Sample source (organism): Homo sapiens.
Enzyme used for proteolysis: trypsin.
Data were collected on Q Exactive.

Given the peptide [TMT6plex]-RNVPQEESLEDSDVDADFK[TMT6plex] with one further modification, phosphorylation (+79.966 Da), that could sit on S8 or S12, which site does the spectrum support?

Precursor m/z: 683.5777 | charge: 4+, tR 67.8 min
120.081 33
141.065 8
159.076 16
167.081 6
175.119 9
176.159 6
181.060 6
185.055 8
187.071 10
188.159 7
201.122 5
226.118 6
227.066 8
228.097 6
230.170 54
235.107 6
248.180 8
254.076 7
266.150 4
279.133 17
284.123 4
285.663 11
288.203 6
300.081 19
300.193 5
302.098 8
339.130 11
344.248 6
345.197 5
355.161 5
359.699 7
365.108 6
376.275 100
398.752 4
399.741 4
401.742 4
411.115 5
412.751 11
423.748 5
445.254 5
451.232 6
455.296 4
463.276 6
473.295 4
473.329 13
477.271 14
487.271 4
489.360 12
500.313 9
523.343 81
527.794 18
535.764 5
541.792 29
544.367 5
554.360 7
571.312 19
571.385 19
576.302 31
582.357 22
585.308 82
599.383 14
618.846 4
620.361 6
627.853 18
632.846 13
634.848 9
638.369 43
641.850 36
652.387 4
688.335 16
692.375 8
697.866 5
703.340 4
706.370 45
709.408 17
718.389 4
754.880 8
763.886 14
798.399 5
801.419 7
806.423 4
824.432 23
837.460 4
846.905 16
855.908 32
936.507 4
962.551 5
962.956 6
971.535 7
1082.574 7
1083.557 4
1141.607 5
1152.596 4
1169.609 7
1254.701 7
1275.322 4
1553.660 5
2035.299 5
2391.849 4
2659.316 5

The modification is placed on S12, which gives [TMT6plex]-RNVPQEESLEDS[Phospho]DVDADFK[TMT6plex]. Fits S12, not S8: b8++ at 585.308, b9++ at 641.850 and b10++ at 706.370.

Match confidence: 99%
Interpreted peaks: 376.275 -> y1+, 585.308 -> b8++, 523.343 -> y2+, 230.170 -> cleaved tag, 706.370 -> b10++, 638.369 -> y3+, 641.850 -> b9++, 120.081 -> Imm-F, 855.908 -> b13-H3PO4++, 576.302 -> b8-H2O++, 541.792 -> b7++, 824.432 -> y5+, 582.357 -> b3-NH3+, 571.385 -> a3+, 709.408 -> y4+, 159.076 -> int DA-CO, 763.886 -> b11++, 599.383 -> b3+, 477.271 -> b6++, 632.846 -> b9-H2O++, 412.751 -> b5++, 187.071 -> int DA, 500.313 -> b2+, 692.375 -> y4-NH3+, 754.880 -> b11-H2O++, 302.098 -> int DAD, 1082.574 -> b7+, 1169.609 -> b8+, 620.361 -> y3-H2O+, 962.956 -> b15-H3PO4++, 226.118 -> int PQ, 1141.607 -> a8+, 798.399 -> b12-H3PO4++, 300.193 -> b3++, 201.122 -> int SL, 355.161 -> int PQE, 936.507 -> b6-NH3+, 806.423 -> y5-H2O+